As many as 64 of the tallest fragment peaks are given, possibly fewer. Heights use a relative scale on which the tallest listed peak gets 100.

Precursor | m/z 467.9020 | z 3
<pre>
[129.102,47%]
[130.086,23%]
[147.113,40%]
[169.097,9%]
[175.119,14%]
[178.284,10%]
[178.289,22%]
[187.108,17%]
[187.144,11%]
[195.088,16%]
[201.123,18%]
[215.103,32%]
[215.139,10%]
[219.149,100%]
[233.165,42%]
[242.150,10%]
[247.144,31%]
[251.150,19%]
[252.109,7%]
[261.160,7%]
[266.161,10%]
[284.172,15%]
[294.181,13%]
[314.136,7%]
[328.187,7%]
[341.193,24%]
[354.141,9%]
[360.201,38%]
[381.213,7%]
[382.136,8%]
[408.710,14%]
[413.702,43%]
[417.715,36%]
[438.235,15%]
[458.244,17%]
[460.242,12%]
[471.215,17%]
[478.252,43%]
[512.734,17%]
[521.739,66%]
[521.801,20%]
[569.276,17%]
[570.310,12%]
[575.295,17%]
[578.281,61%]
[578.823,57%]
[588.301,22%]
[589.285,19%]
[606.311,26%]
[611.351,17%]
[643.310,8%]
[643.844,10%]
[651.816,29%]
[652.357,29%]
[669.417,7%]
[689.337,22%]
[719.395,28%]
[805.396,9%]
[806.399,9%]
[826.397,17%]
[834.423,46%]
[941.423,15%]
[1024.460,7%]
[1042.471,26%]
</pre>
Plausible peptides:
  VFITDHNHGSFK [confident]
Formula: C64H92N18O18
Precursor mass error: +0.3 ppm
Backbone bonds with an ion: 11 of 11
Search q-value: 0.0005
Protein match: Putative lipopolysaccharide biosynthesis O-acetyl transferase WbbJ (wbbJ, P37750)
Taxon: Escherichia coli
Fragment matches: {"129.102": "y1-H2O", "130.086": "y1-NH3", "147.113": "y1", "187.144": "int IT-CO", "195.088": "int HG", "215.139": "int IT", "219.149": "a2", "233.165": "int FI-CO", "247.144": "b2", "252.109": "int HN", "261.160": "int FI", "294.181": "y2", "354.141": "int TDH", "381.213": "y3", "413.702": "y7++", "438.235": "y4", "471.215": "y8++", "512.734": "y9-H2O++", "521.739": "y9++", "569.276": "y10-H2O++", "575.295": "y5", "578.281": "y10++", "651.816": "y11++", "689.337": "y6", "826.397": "y7", "941.423": "y8", "1024.460": "y9-H2O", "1042.471": "y9"}

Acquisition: The sample was obtained from Escherichia coli. The study develops and validates false-discovery-rate estimation for protein-protein interactions identified by crosslinking mass spectrometry in E. coli. In this dataset, complexes affinity-purified from E. coli K12 strains with endogenously SPA-tagged RpoB, NusG or YacL were crosslinked with the photoactivatable crosslinker sulfo-SDA. Crosslinked peptides were separated by size exclusion and acquired per fraction in duplicate injections to map the binding site of YacL on RNA polymerase. Sample details: run type: fraction series; strain: K12; material: affinity pull-down eluate from cell lysate; genotype: SPA-tagged rpoB; treatment: anti-FLAG pull-down, bait RpoB; extract: sulfo-SDA crosslinked tryptic peptides, peptide size exclusion fraction; fraction: SEC fraction 11. The proteins were cleaved with trypsin. Instrument of acquisition: Orbitrap Fusion Lumos.